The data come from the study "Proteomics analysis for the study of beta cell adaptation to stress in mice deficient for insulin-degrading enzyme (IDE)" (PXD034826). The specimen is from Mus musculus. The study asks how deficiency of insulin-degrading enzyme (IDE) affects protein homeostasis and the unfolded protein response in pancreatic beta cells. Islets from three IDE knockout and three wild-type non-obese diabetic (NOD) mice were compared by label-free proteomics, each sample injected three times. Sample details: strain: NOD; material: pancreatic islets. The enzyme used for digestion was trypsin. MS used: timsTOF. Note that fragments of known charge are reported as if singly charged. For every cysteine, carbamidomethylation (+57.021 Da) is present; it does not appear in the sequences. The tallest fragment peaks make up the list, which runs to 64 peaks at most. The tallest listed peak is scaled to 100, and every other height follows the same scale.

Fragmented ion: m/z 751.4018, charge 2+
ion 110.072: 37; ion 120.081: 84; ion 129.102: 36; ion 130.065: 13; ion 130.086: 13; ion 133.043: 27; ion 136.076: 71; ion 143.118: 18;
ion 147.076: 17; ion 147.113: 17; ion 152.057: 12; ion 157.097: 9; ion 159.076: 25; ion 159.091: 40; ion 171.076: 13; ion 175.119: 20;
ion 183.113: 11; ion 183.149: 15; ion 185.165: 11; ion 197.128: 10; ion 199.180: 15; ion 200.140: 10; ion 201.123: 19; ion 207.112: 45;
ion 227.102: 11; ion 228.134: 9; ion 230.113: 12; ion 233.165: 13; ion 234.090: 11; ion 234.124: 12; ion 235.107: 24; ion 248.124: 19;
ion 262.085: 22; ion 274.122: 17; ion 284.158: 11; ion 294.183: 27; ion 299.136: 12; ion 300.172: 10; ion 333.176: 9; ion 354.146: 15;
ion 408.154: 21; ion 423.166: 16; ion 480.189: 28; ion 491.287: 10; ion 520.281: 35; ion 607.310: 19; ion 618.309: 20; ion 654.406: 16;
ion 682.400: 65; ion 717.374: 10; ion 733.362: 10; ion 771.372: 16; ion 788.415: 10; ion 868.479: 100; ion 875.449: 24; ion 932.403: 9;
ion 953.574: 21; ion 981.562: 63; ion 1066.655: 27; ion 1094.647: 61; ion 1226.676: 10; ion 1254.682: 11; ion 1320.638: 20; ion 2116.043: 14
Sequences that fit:
* RVNQAIWLLCTGA - 99%
Modifications: only the fixed ones | Formula: C66H108N20O18S | Theoretical neutral mass: 1500.7871 Da | Precursor error: +1.3 ppm | Bonds covered: 6 of 12 | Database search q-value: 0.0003 | Taxon: Mus musculus | Neutral mass: 1500.789 Da | Cleavage: one end was not made by the enzyme
Peak annotations: y2 at 147.08, y3 at 248.12, y4 at 408.15, b6 at 682.40, b7 at 868.48, b8 at 981.56, b8²⁺ at 491.29, b9 at 1094.65, b10 at 1254.68, y3-H2O at 230.11, a6 at 654.41, a8 at 953.57, a9 at 1066.66, a10 at 1226.68, immonium C(cam) at 133.04, immonium W at 159.09